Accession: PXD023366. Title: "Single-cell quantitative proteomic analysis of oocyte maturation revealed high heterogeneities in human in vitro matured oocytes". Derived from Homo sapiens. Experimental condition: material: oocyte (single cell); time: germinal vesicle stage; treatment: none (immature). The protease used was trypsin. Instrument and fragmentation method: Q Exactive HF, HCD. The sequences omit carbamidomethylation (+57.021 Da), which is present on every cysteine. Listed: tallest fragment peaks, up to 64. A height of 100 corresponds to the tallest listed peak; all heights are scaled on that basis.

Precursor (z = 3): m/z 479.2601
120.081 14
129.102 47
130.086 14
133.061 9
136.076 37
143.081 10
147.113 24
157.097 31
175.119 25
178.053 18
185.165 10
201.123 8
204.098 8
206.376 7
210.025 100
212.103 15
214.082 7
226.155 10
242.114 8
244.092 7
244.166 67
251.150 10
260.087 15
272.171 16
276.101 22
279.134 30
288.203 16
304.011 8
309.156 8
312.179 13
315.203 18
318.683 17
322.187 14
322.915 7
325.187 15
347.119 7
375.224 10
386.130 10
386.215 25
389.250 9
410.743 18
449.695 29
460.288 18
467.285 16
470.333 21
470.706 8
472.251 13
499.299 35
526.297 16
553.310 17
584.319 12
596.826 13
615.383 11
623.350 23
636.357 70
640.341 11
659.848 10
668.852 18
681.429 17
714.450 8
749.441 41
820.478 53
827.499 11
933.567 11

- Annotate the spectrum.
  y5 636.357
y7 820.478
a2 129.102
y6 749.441
y4 499.299
b2 157.097
y1 175.119
y3 386.215
y13 2+ 668.852
y7 2+ 410.743
y5 2+ 318.683
y10 2+ 553.310
y2 272.171
y8 2+ 467.285
internal INP 325.187
internal SGD 260.087
internal ALH 322.187
y11 2+ 596.826
y12 2+ 640.341
y8 933.567
y6 2+ 375.224
y13-H2O 2+ 659.848
internal SSGD 347.119

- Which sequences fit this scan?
  * VGSSGDIALHINPR (high)
Probably mixed in: VAIHYINPPNPAK (3+), giving y1 147.113, y3 315.203, y5 526.297, b5 584.319, y6 623.350